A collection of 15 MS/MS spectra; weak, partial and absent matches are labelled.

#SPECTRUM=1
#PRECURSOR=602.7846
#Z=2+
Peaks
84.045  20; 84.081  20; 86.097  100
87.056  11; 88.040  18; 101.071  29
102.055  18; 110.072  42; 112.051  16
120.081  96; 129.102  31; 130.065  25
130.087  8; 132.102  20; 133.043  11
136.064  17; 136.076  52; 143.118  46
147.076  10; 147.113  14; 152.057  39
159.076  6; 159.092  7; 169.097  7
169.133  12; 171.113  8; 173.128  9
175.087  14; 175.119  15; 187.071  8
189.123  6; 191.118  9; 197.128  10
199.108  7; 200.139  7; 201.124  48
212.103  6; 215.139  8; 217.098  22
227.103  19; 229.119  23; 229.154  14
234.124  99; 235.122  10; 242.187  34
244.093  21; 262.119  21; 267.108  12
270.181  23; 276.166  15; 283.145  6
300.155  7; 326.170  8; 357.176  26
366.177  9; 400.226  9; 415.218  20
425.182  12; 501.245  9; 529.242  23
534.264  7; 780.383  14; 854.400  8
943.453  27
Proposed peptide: NFYVEHPEVA
How sure: 0.45
Runners-up: none
Precursor neutral mass: 1203.555 Da
Matched peaks: 234.124 a2, 120.081 imm F, 136.076 imm Y, 110.072 imm H, 943.453 y8, 529.242 YVEH internal, 262.119 b2, 84.045 imm E-H2O, 415.218 y4, 102.055 imm E, 780.383 y7, 425.182 b3, 87.056 a1, 366.177 VEH internal, 326.170 PEV internal, 171.113 y2-H2O, 300.155 y3-H2O, 534.264 y5-H2O, 189.123 y2

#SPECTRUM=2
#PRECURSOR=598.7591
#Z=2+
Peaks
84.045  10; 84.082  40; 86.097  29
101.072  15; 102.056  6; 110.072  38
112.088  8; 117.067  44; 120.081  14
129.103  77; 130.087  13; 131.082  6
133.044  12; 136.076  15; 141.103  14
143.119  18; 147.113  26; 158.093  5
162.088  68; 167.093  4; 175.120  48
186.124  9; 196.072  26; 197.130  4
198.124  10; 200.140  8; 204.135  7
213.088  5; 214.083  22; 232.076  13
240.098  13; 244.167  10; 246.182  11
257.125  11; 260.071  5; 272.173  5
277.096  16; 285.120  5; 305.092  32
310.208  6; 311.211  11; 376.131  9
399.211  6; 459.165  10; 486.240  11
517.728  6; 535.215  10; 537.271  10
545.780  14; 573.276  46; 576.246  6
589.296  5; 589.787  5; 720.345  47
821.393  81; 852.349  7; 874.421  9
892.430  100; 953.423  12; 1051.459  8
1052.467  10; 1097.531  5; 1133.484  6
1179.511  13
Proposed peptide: [+57.0215]-SC[+57.0215]ATFSSSHR
How sure: 0.80
Runners-up: none
Precursor neutral mass: 1195.504 Da
Matched peaks: 892.430 y8, 821.393 y7, 175.120 y1, 720.345 y6, 573.276 y5, 117.067 a1, 110.072 imm H, 305.092 b2, 277.096 a2, 120.081 imm F, 232.076 C[+57.0215]A internal, 133.044 imm C(cam), 486.240 y4, 459.165 b4-H2O, 1052.467 y9, 874.421 y8-H2O, 376.131 b3, 112.088 imm R-NH3, 399.211 y3, 517.728 y9-H2O 2+, 158.093 y1-NH3

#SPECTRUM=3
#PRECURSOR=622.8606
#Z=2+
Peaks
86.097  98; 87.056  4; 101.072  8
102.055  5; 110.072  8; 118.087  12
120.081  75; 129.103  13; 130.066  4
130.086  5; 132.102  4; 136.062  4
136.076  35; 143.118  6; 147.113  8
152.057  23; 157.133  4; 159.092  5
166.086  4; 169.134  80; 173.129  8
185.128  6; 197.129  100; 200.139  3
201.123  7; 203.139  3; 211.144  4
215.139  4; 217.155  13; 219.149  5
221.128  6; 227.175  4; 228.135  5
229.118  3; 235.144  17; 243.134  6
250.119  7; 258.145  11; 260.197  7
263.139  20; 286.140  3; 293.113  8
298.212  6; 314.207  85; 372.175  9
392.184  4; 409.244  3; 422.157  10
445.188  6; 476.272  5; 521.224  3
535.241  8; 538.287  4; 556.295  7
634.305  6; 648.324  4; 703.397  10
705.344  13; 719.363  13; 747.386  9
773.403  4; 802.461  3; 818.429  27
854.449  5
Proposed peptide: VYEELLAIPVV
How sure: 0.99
Runners-up: none
PTMs: none
Calculated mass: 1243.7064 Da
Precursor neutral mass: 1243.707 Da
Cleavage: one end was not made by the enzyme
Matched peaks: 86.097 imm L/I, 314.207 y3, 136.076 imm Y, 818.429 b7, 263.139 b2, 235.144 a2, 217.155 y2, 118.087 y1, 422.157 YEE internal, 747.386 b6, 372.175 EEL internal, 535.241 YEEL internal, 298.212 LLA internal, 634.305 b5, 102.055 imm E, 392.184 b3, 521.224 b4

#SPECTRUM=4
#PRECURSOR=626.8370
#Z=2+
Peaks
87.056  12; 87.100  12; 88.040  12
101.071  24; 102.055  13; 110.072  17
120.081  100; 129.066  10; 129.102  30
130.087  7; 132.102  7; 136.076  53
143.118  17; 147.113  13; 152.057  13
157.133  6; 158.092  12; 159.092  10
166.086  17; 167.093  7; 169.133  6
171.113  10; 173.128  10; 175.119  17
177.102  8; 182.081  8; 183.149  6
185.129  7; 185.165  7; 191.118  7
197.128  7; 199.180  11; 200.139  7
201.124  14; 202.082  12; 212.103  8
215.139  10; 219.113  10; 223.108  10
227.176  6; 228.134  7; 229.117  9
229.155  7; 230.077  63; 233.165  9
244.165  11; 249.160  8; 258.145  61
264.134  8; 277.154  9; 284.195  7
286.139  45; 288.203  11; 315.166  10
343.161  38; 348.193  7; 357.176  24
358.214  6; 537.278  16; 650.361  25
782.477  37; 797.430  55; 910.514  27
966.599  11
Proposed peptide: [+57.0215]-GDLLFLTNFR
How sure: 0.70
Runners-up: none
Precursor neutral mass: 1251.659 Da
Matched peaks: 120.081 imm F, 230.077 b2, 797.430 y6, 343.161 b3, 910.514 y7, 650.361 y5, 175.119 y1, 537.278 y4, 88.040 imm D, 87.056 a1, 158.092 y1-NH3, 202.082 a2, 315.166 a3

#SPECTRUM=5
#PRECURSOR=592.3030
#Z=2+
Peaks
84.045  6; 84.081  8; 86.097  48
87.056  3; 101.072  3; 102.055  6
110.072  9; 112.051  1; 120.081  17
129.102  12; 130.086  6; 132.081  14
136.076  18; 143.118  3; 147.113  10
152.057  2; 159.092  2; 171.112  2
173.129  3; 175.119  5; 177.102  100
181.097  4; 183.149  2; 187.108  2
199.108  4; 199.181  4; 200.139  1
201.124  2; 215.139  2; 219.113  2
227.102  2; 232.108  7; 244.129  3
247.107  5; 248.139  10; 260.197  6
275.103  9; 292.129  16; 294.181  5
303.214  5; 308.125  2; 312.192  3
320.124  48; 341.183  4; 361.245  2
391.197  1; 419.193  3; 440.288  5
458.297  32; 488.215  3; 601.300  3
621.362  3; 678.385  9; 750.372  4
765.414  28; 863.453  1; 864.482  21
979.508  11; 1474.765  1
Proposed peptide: [+57.0215]-FDVSGYPTIK
How sure: 0.45
Runners-up: [+57.0215]-FDVSGYPTLK (prob. 0.45)
Precursor neutral mass: 1182.591 Da
Matched peaks under the best match: 177.102 a1, 320.124 b2, 86.097 imm L/I, 458.297 y4, 765.414 y7, 864.482 y8, 136.076 imm Y, 120.081 imm F, 292.129 a2, 129.102 y1-H2O, 979.508 y9, 147.113 y1, 678.385 y6, 84.081 imm K-NH3, 260.197 y2, 130.086 y1-NH3, 440.288 y4-H2O, 294.181 PTI-H2O internal, 199.108 PT internal, 181.097 PT-H2O internal, 244.129 VSG internal, 488.215 b4-H2O, 419.193 b3, 312.192 PTI internal, 621.362 y5, 187.108 VS internal, 215.139 TI internal, 308.125 SGY internal, 361.245 y3, 171.112 PT-CO internal, 391.197 a3

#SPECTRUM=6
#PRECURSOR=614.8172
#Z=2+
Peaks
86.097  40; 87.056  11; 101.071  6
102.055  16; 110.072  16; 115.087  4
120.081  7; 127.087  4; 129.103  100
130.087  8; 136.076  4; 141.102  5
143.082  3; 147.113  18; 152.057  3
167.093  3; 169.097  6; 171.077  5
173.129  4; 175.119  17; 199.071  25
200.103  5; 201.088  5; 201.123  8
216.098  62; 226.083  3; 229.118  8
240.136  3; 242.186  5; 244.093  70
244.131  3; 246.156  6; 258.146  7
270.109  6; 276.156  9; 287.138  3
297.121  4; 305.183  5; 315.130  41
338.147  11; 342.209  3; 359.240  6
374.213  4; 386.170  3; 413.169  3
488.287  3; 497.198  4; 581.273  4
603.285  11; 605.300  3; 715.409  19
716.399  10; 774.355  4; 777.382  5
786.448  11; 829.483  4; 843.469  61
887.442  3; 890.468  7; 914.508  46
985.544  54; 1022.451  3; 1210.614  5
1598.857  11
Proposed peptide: [+57.0215]-GEAAGAVQELAR
How sure: 0.50
Runners-up: GE[+57.0215]AAGAVQELAR (prob. 0.10)
Precursor neutral mass: 1227.620 Da
Matched peaks under the best match: 244.093 b2, 216.098 a2, 843.469 y8, 985.544 y10, 914.508 y9, 315.130 b3, 86.097 imm L/I, 715.409 y6, 175.119 y1, 102.055 imm E, 786.448 y7, 87.056 a1, 101.071 imm Q, 359.240 y3, 246.156 y2, 201.088 EA internal, 200.103 AAG internal, 115.087 AA-CO internal, 297.121 b3-H2O, 287.138 a3, 226.083 b2-H2O, 488.287 y4, 386.170 b4, 143.082 AA internal

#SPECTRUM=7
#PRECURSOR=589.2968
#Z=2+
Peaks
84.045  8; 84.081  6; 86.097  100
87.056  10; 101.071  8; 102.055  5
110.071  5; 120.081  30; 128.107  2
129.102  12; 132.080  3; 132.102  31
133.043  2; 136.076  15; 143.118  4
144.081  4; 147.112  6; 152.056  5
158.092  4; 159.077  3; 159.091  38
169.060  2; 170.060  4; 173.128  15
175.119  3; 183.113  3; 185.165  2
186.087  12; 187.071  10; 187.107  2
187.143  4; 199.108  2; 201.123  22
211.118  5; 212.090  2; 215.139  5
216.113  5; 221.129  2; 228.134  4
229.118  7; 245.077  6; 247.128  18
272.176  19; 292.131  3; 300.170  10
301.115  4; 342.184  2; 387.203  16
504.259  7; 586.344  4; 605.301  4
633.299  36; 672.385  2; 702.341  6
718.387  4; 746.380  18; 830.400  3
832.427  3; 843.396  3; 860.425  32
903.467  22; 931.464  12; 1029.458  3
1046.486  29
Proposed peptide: ARFEELNADL
How sure: 0.99
Runners-up: none
PTMs: none
Calculated mass: 1176.5775 Da
Precursor neutral mass: 1176.579 Da
Cleavage: one end was not made by the enzyme
Matched peaks: 86.097 imm L/I, 633.299 b5, 860.425 b7, 132.102 y1, 120.081 imm F, 1046.486 b9, 903.467 a8, 247.128 y2, 746.380 b6, 186.087 NA internal, 931.464 b8, 187.071 AD internal, 87.056 imm N, 84.045 imm E-H2O, 229.118 y2-H2O, 504.259 b4, 211.118 b2-NH3, 102.055 imm E, 718.387 a6, 605.301 a5, 228.134 LN internal, 158.092 NA-CO internal, 301.115 NAD internal, 159.077 AD-CO internal, 843.396 b7-NH3, 1029.458 b9-NH3, 832.427 a7

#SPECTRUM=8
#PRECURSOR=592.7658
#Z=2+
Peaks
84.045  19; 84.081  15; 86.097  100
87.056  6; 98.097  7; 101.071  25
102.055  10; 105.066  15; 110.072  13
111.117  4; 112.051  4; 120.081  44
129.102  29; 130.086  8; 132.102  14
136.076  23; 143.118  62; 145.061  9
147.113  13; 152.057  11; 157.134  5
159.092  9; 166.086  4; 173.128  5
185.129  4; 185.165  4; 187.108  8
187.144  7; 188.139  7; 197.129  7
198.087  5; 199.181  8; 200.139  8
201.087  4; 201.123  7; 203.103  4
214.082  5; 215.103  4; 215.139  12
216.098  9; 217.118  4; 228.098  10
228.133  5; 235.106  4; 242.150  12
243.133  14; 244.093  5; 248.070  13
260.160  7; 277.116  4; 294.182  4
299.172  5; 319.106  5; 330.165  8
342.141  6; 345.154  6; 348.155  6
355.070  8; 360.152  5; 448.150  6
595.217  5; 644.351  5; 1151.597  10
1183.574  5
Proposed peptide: SC[+57.0215]AEFVSGSQL
How sure: 0.90
Runners-up: none
PTMs: carbamidomethylation on C2
Calculated mass: 1183.5179 Da
Precursor neutral mass: 1183.517 Da
Cleavage: one end was not made by the enzyme
Matched peaks: 86.097 imm L/I, 120.081 imm F, 101.071 imm Q, 84.045 imm E-H2O, 243.133 y2-NH3, 132.102 y1, 248.070 b2, 242.150 y2-H2O, 102.055 imm E, 330.165 y3-NH3, 260.160 y2, 348.155 AEF internal, 448.150 b4, 595.217 b5, 319.106 b3, 360.152 SGSQ internal

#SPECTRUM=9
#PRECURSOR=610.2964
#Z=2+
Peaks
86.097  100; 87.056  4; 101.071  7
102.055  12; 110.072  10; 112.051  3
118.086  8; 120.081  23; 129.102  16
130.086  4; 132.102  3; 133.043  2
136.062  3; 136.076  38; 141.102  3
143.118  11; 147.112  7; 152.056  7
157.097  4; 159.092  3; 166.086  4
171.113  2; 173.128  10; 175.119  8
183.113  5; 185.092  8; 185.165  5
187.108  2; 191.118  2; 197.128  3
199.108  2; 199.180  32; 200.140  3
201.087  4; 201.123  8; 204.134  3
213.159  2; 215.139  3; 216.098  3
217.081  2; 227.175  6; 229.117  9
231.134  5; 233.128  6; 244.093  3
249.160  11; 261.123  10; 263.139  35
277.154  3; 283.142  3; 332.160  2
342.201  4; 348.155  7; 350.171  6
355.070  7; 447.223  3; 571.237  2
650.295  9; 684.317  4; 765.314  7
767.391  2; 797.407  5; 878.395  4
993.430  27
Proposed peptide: LIDLDSC[+57.0215]IDR
How sure: 0.45
Runners-up: none
Precursor neutral mass: 1218.578 Da
Matched peaks: 86.097 imm L/I, 199.180 a2, 993.430 y8, 650.295 y5, 175.119 y1, 765.314 y6, 227.175 b2, 878.395 y7, 342.201 b3, 133.043 imm C(cam)

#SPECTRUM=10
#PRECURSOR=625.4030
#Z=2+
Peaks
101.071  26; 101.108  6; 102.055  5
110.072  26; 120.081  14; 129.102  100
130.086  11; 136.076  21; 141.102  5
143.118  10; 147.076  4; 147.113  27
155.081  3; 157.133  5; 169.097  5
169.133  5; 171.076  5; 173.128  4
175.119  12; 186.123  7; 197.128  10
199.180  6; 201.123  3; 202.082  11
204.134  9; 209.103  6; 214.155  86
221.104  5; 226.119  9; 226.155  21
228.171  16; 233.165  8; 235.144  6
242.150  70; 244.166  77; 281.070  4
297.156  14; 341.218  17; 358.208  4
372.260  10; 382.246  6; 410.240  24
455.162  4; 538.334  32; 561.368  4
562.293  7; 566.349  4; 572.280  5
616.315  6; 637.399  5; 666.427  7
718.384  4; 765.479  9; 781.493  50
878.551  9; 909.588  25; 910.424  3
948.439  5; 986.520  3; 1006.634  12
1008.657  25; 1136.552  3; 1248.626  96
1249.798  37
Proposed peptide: [+57.0215]-ALVKPQAIKPK
How sure: 0.65
Runners-up: none
Precursor neutral mass: 1248.791 Da
Matched peaks: 129.102 y1-H2O, 214.155 a2, 244.166 y2, 242.150 b2, 781.493 y7, 1249.798 precursor, 538.334 PQAIK internal, 147.113 y1, 101.071 a1, 909.588 y8, 1008.657 y9, 410.240 PQAI internal, 226.155 y2-H2O, 341.218 b3, 228.171 VK internal, 297.156 PQA internal, 1006.634 b9, 130.086 y1-NH3, 372.260 y3, 878.551 b8, 226.119 PQ internal, 101.108 imm K

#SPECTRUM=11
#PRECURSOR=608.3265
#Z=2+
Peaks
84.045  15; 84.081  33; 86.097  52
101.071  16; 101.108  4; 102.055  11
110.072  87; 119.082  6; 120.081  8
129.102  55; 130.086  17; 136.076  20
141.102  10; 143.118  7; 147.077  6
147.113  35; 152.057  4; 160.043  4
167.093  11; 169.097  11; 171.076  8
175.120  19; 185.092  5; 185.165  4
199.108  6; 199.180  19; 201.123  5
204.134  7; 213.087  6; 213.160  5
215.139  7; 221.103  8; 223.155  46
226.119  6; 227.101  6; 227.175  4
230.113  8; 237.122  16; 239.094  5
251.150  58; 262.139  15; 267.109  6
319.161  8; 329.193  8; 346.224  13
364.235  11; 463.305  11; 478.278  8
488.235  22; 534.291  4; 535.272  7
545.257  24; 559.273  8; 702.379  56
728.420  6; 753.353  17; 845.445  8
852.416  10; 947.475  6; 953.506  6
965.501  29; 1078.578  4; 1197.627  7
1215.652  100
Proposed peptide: HLLVH[+57.0215]APEDK
How sure: 0.90
Runners-up: none
PTMs: carbamidomethylation on H5
Calculated mass: 1214.6408 Da
Precursor neutral mass: 1214.638 Da
Matched peaks: 1215.652 precursor, 110.072 imm H, 251.150 b2, 129.102 y1-H2O, 86.097 imm L/I, 223.155 a2, 147.113 y1, 84.081 imm K-NH3, 965.501 y8, 488.235 y4, 199.180 LL-CO internal, 130.086 y1-NH3, 753.353 y6, 262.139 y2, 84.045 imm E-H2O, 346.224 b3-H2O, 102.055 imm E, 463.305 b4, 364.235 b3, 169.097 AP internal, 141.102 AP-CO internal, 852.416 y7, 329.193 b5 2+, 478.278 LVH[+57.0215]A internal, 559.273 y5, 535.272 b9 2+, 227.101 PE internal, 728.420 b6, 199.108 PE-CO internal, 213.160 LV internal, 185.165 LV-CO internal, 101.108 imm K, 227.175 LL internal, 1078.578 y9

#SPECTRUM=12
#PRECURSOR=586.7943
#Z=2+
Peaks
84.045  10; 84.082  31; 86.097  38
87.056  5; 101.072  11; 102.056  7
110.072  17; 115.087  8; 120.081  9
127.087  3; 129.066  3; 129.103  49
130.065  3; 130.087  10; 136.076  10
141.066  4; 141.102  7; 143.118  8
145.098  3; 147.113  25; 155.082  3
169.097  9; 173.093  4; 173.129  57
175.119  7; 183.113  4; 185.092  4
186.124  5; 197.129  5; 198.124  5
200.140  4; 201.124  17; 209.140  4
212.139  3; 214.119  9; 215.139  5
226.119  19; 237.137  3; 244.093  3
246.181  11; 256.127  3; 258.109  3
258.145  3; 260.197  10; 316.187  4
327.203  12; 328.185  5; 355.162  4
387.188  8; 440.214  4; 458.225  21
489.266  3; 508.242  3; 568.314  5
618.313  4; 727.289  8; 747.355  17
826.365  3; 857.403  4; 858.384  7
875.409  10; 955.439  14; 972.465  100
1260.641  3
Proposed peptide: SLPQEENEVK
How sure: 0.99
Runners-up: none
PTMs: none
Calculated mass: 1171.5721 Da
Precursor neutral mass: 1171.574 Da
Cleavage: one end was not made by the enzyme
Matched peaks: 972.465 y8, 173.129 a2, 129.103 y1-H2O, 86.097 imm L/I, 84.082 imm K-NH3, 147.113 y1, 226.119 PQ internal, 201.124 b2, 747.355 y6, 955.439 y8-NH3, 246.181 y2, 101.072 imm Q, 84.045 imm E-H2O, 875.409 y7, 130.087 y1-NH3, 727.289 PQEENE internal, 102.056 imm E, 858.384 y7-NH3, 87.056 imm N, 198.124 PQ-CO internal, 355.162 PQE internal, 857.403 y7-H2O, 618.313 y5, 183.113 b2-H2O, 489.266 y4, 244.093 EN internal, 258.109 QE internal

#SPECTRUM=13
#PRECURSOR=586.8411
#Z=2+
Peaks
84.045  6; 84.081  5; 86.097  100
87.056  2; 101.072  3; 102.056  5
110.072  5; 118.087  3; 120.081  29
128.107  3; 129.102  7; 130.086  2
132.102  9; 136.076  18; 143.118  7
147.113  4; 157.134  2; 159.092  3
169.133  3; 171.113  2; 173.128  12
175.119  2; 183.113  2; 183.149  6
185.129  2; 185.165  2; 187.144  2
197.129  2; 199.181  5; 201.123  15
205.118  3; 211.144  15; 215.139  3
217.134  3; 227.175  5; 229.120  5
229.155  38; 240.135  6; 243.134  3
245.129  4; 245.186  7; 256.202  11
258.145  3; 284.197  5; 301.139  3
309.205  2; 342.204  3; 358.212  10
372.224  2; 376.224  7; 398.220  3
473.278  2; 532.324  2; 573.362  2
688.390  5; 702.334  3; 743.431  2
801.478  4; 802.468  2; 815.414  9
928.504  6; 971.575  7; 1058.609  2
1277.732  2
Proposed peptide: SKLEDEILLL
How sure: 0.45
Runners-up: none
Precursor neutral mass: 1171.668 Da
Matched peaks: 86.097 imm L/I, 132.102 y1, 815.414 b7, 245.186 y2, 928.504 b8, 84.045 imm E-H2O, 102.056 imm E, 84.081 imm K-NH3, 227.175 y2-H2O, 702.334 b6

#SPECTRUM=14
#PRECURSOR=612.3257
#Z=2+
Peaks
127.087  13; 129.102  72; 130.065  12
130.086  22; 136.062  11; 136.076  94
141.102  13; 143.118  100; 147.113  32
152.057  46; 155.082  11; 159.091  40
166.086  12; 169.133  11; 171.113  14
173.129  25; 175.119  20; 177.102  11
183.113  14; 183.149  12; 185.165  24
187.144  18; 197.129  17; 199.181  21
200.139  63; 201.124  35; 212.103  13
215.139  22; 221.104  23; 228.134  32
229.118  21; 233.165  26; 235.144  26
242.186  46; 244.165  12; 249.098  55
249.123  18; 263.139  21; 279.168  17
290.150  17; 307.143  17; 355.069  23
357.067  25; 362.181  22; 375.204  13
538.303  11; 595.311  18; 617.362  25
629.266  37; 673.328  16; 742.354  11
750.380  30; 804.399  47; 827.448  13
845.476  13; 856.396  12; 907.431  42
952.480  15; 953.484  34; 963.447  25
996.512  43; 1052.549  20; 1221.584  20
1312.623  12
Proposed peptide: [+57.0215]-AVFVPDIYSR
How sure: 0.45
Runners-up: none
Precursor neutral mass: 1222.637 Da
Matched peaks: 136.076 imm Y, 200.139 a2, 996.512 y8, 228.134 b2, 750.380 y6, 175.119 y1, 375.204 b3, 538.303 y4

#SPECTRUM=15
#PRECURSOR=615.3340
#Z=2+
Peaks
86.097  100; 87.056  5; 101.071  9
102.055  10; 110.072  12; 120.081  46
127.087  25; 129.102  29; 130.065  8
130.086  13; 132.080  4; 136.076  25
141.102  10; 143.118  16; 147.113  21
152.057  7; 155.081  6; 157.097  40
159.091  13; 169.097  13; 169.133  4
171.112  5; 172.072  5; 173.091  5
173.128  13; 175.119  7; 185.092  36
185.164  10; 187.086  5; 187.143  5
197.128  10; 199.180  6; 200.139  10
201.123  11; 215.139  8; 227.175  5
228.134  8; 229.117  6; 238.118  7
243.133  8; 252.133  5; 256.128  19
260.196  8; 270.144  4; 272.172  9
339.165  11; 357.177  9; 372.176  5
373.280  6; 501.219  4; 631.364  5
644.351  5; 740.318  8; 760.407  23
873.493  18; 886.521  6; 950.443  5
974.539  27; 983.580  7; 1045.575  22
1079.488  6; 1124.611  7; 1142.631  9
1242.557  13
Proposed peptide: SPATIEEELIK
How sure: 0.99
Runners-up: none
PTMs: none
Calculated mass: 1228.6551 Da
Precursor neutral mass: 1228.653 Da
Cleavage: one end was not made by the enzyme
Matched peaks: 86.097 imm L/I, 157.097 a2, 185.092 b2, 129.102 y1-H2O, 974.539 y8, 760.407 y6, 1045.575 y9, 147.113 y1, 256.128 b3, 873.493 y7, 130.086 y1-NH3, 169.097 PA internal, 339.165 b4-H2O, 197.128 TI-H2O internal, 141.102 PA-CO internal, 102.055 imm E, 1142.631 y10, 357.177 b4, 243.133 IE internal, 260.196 y2, 228.134 a3, 215.139 TI internal, 238.118 b3-H2O, 1124.611 y10-H2O, 373.280 y3, 155.081 AT-H2O internal, 199.180 LI-CO internal, 631.364 y5, 252.133 PAT-H2O internal, 187.143 TI-CO internal, 173.091 AT internal, 227.175 LI internal, 372.176 IEE internal, 270.144 PAT internal, 501.219 IEEE internal

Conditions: Source species: Mus musculus. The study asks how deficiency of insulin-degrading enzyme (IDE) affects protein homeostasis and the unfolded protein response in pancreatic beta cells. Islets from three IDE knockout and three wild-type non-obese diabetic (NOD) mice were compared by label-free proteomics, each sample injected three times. For digestion, trypsin was used. The spectra were recorded on timsTOF. Fragments with a clear isotope pattern were recalculated as singly charged ions.